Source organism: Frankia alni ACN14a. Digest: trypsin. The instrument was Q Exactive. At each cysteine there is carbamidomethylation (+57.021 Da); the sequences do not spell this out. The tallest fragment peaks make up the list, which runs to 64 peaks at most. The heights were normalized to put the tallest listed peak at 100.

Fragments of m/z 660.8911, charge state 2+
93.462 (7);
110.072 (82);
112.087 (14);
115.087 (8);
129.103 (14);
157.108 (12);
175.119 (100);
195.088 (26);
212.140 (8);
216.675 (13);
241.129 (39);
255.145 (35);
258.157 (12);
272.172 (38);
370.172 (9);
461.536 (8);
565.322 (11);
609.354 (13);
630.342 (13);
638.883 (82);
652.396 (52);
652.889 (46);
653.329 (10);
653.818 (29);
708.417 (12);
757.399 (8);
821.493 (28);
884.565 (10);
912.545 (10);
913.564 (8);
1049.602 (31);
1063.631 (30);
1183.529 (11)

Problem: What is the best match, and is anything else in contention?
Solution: TREILVVTHPR (prob. 99%)

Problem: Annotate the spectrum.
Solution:
110.072	Imm-H
112.087	Imm-R-NH3
157.108	y(1)-H2O
175.119	y(1)
241.129	b(2)-NH3
255.145	y(2)-NH3
258.157	b(2)
272.172	y(2)
370.172	b(3)-NH3
565.322	b(10)-NH3²⁺
609.354	y(5)
708.417	y(6)
821.493	y(7)
912.545	b(8)
1049.602	b(9)
1063.631	y(9)

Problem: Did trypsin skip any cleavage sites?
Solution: 1, after R2.

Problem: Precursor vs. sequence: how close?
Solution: m/z calculated: 660.8910. Resulting error: +0.2 ppm.